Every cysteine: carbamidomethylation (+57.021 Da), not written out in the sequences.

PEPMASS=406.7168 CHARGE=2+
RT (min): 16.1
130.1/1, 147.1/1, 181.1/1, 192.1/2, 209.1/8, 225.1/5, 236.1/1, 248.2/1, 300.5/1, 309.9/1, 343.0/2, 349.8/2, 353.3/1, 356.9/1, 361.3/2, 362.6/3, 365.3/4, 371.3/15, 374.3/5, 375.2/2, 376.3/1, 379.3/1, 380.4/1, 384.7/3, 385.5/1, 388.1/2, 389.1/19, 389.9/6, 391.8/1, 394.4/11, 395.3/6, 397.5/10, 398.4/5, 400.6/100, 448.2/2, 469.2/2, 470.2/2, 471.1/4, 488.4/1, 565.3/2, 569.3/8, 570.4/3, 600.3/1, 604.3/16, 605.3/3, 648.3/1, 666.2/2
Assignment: AHNELTK [99%]
Elemental formula: C34H57N11O12
Monoisotopic mass: 811.4188 Da
Protein's organism: Escherichia coli
Specificity: one end was not made by the enzyme
Residues whose order the peaks leave open: N3-T6
Fragment ions: 209.1 = b2; 371.3 = y6 2+; 397.5 = p-H2O 2+; 604.3 = y5; 605.3 = y5 isotope; 666.2 = b6

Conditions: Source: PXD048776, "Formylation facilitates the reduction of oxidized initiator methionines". Sample: Escherichia coli. Experimental condition: method: C18 nanoLC, Orbitrap Fusion Lumos, positive mode, DDA CID. Proteolysis was carried out with trypsin. The data were collected using CID fragmentation. The fragment scans are low resolution (about ±0.5 m/z).